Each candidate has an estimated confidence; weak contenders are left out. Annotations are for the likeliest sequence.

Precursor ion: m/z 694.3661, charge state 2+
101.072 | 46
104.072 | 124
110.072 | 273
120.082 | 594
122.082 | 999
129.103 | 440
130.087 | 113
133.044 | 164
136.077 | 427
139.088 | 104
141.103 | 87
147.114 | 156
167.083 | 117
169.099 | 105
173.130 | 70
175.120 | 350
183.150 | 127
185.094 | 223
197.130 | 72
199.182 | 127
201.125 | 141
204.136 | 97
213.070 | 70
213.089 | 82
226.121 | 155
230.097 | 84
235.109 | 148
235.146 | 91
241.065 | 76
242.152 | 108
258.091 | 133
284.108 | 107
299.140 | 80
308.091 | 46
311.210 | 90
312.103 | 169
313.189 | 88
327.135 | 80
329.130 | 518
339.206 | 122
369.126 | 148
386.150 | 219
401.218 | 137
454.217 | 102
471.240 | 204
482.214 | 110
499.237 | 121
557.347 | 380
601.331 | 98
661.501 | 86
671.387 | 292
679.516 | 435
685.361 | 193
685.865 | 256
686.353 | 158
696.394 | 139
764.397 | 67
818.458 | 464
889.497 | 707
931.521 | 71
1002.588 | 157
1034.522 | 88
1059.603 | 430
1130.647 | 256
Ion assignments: 175.120 y1+ +R | 557.347 y5+ | 671.387 y6+ +N | 818.458 y7+ +F | 889.497 y8+ +A | 1002.588 y9+ +L | 1059.603 y10+ +G | 1130.647 y11+ +A | 258.091 b2+ +C(+57.02)P | 329.130 b3+ +A | 386.150 b4+ +G | 499.237 b5+ +L | 401.218 y7-NH3++ | 133.044 a1+ | 230.097 a2+ | 471.240 a5+ | 685.361 parent-H2O++ | 141.103 int. PA-CO | 169.099 int. PA | 226.121 int. PAG | 242.152 int. AGL | 313.189 int. AGLA | 339.206 int. PAGL | 120.082 imm. F | 685.865 parent-H2O++ iso1
ID: C(+57.02)PAGLAFNPTALR
Conf.: 99%
Modified residues: carbamidomethylation on C1
Molecular formula: C61H98N18O17S
Calculated monoisotopic mass: 1386.7078 Da
Cleavages seen: 8 of 12
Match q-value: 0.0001
Neutral mass: 1386.718 Da
Order not shown by the fragments: C1-P2, P9-L12

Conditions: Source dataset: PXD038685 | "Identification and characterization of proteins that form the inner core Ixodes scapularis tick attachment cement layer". Species listed for the study: Ixodes scapularis and Oryctolagus cuniculus. The sample: extract: urea protein extract, trypsin digest. The digestion used trypsin. For these measurements the instrument was Q Exactive HF.